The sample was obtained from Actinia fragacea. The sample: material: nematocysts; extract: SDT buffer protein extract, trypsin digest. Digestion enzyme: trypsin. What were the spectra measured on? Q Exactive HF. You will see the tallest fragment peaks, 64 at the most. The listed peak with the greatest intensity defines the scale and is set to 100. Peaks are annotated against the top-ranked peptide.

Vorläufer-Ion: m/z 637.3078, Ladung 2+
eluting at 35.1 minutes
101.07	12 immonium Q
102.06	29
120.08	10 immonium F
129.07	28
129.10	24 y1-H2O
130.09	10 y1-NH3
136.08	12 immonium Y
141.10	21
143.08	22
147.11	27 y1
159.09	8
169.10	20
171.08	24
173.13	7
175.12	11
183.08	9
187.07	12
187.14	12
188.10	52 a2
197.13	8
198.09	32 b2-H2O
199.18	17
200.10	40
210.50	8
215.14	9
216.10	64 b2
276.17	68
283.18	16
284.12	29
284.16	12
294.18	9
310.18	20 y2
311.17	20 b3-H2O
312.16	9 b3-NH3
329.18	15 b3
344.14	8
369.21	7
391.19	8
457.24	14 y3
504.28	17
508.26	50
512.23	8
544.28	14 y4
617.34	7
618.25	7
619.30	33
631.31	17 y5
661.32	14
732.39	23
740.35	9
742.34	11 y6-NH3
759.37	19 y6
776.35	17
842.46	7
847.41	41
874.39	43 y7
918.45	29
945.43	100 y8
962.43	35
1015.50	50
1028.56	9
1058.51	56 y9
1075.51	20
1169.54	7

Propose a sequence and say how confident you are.
NTLADQSSFYK
Posterior probability: 0.99
Competing matches: n/a